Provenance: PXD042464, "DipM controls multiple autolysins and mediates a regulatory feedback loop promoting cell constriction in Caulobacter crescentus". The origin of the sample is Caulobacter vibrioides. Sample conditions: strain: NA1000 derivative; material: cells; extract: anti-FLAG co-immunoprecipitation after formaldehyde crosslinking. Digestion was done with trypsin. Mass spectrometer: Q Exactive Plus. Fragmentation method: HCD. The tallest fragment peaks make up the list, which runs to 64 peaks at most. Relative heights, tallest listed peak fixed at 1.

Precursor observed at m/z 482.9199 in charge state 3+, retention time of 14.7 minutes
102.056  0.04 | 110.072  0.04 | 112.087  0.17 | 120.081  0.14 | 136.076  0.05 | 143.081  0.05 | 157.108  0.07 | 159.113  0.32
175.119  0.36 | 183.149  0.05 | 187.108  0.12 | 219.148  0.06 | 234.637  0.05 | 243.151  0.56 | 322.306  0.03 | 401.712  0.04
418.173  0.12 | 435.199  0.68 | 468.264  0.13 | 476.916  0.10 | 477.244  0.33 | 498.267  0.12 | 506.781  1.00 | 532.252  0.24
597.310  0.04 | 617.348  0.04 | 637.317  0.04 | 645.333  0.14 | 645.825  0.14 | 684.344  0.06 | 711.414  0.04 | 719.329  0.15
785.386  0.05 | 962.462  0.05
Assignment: RYDPLTSEGPRR
Confidence: 99%
Modifications: none
Matched intensity: 81%
Cleavages seen: 6 of 11
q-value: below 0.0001
Protein match: TonB1 protein (tonB1, A0A0H3C912)
Location: 11-22
Organism: Caulobacter vibrioides
Precursor neutral mass: 1445.738 Da
Residues the ladder does not order: Y2-D3, T6-E8, G9-R11
Peak assignments: 102.056 is E immonium, 112.087 is R-NH3 immonium, 136.076 is Y immonium, 157.108 is y1-H2O, 175.119 is y1, 234.637 is y4-NH3(2+), 243.151 is y4(2+), 401.712 is y7(2+), 418.173 is b3-NH3, 435.199 is b3, 468.264 is y4-NH3, 476.916 is parent-H2O(3+), 477.244 is parent-NH3(3+), 498.267 is y9-NH3(2+), 506.781 is y9(2+), 532.252 is b4, 597.310 is y5-NH3, 637.317 is y11-NH3(2+), 645.333 is b5, 645.825 is y11(2+), 684.344 is y6-NH3, 785.386 is y7-NH3, 962.462 is b8